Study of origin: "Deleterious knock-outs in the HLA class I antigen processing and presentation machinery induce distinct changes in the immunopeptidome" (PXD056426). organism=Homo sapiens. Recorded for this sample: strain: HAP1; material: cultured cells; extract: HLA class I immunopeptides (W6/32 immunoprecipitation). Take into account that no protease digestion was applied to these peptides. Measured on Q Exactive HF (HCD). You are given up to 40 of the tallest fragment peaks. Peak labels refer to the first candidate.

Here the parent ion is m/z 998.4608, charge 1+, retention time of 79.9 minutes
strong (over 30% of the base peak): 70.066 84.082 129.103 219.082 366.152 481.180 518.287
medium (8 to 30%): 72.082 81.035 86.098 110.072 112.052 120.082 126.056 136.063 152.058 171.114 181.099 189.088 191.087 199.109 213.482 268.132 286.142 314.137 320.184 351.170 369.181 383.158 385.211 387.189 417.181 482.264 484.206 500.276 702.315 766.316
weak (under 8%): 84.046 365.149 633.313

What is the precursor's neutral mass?
It is 997.454 Da, since (m/z − 1.00728) × 1 gives that value.

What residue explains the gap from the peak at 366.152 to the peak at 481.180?
The residue mass of aspartate (D) is 115.027, which matches the gap of 115.028.

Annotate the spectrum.
320.184  y3 +STL
518.287  y5 +PT
633.313  y6 +D
219.082  b2 +M[Oxidation]A
366.152  b3 +F
481.180  b4 +D
766.316  b7 +PTS
500.276  y5-18
417.181  b4-64
702.315  b7-64
191.087  a2
171.114  internal-PT-28
181.099  internal-PT-18
189.088  internal-TS
199.109  internal-PT
268.132  internal-PTS-18
286.142  internal-PTS
314.137  internal-DPT
387.189  internal-PTST
70.066  imm. P
86.098  imm. L/I
120.082  imm. F

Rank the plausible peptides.
M[Oxidation]AFDPTSTL - secure